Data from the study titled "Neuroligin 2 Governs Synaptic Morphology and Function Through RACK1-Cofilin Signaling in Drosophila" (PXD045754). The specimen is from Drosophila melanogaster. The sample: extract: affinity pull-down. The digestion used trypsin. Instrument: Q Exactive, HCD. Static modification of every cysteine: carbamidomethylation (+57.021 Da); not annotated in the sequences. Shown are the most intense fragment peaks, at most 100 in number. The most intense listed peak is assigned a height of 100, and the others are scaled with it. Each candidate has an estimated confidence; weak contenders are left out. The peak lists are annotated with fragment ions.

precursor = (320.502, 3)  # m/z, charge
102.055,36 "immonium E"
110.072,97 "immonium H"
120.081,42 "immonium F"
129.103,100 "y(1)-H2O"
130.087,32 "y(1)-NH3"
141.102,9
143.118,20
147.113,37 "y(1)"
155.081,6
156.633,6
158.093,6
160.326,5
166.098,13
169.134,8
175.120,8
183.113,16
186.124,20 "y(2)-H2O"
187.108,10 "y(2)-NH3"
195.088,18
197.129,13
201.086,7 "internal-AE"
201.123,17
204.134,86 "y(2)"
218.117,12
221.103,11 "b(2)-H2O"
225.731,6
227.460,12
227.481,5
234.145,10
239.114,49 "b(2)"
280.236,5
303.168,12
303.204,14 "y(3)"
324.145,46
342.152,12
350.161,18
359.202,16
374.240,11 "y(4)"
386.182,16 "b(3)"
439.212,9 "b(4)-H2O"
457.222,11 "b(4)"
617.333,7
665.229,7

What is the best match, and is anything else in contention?
HTFAEAVGK (very strong)

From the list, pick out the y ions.
y1, y2, y3 and y4.